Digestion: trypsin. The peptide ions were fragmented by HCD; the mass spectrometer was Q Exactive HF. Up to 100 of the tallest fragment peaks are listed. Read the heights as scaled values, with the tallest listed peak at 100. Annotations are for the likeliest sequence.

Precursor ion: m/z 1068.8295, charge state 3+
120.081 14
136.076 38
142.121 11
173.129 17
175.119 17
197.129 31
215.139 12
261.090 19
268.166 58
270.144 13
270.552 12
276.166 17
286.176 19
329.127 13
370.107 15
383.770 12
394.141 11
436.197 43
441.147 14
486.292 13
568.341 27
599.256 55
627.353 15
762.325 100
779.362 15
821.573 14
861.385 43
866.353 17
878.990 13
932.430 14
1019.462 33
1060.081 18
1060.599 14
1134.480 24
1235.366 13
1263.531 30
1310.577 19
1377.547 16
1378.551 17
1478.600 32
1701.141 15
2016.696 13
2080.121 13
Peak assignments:
- 136.076: imm. Y
- 175.119: y1
- 197.129: b2-H2O
- 215.139: b2
- 261.090: int(ME)
- 268.166: b3-H2O
- 276.166: y2
- 286.176: b3
- 436.197: y3
- 486.292: b5
- 599.256: y4
- 762.325: y5
- 861.385: y6
- 932.430: y7
- 1019.462: y8
- 1134.480: y9
- 1263.531: y10
What it could be:
- LTAVTSASTAYMELSSLTNEDSAVYYC(+57.02)TR 0.99
Calculated mass: 3203.4639 Da
Matched intensity: 58%
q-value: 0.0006
Measured neutral mass: 3203.467 Da
Order not fixed by the main ion series: L1-T2, V4-T5, S6-N19